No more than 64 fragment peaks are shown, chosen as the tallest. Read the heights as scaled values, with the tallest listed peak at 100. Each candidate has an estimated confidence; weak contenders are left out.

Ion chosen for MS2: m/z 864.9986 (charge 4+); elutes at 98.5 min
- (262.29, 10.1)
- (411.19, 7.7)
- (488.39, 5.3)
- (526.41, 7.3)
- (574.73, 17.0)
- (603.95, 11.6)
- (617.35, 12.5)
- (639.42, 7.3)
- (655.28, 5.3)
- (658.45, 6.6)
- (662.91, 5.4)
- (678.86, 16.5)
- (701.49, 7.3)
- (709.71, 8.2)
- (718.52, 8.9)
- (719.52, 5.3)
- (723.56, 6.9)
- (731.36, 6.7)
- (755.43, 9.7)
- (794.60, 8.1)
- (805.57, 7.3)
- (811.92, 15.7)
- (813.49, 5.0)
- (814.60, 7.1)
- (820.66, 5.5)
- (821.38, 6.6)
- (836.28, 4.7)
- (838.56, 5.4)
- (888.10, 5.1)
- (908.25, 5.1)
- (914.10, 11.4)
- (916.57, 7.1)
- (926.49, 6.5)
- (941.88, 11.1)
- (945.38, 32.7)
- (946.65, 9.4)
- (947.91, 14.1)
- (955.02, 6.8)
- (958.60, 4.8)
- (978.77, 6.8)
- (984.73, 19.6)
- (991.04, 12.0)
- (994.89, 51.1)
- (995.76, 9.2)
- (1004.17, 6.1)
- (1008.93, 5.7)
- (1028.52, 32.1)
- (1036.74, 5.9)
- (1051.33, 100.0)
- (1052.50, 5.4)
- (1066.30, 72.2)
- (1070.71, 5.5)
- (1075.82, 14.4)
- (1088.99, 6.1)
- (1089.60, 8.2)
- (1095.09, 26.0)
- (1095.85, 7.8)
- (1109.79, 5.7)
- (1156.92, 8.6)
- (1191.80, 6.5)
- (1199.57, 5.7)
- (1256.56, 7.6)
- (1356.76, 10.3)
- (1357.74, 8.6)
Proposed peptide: [iTRAQ8plex]-LAQK[iTRAQ8plex]VPTANLEDVLPLAEDLTEILSR [90%]
Mods: an iTRAQ 8-plex tag on the N-terminus and an iTRAQ 8-plex tag on K4
Formula: C140[13C]14H262N38[15N]2O48
Calculated monoisotopic mass: 3455.9701 Da
Intensity explained: 43%
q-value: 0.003
Observed mass: 3455.965 Da
Assignments: 262.29 (y2+), 488.39 (y4+), 617.35 (y5+ or b3+), 678.86 (y12++), 701.49 (y6-NH3+), 709.71 (b8++), 718.52 (y6+), 719.52 (y6+ isotope), 813.49 (y7-H2O+), 814.60 (y7-NH3+), 945.38 (b12++), 946.65 (y8+), 947.91 (y23+++), 994.89 (b13++), 1051.33 (b14++), 1075.82 (y9+), 1191.80 (b17++), 1256.56 (b18++), 1356.76 (y12+), 1357.74 (y12+ isotope)

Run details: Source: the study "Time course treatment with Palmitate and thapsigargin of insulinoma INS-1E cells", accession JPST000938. This one is from Rattus rattus. Conditions of this sample: material: INS-1E insulinoma cells; strain: INS-1E. Digestion enzyme: trypsin. Data were collected with CID fragmentation on LTQ Orbitrap Velos. Fragments were measured at unit resolution, so match them within 0.5 m/z.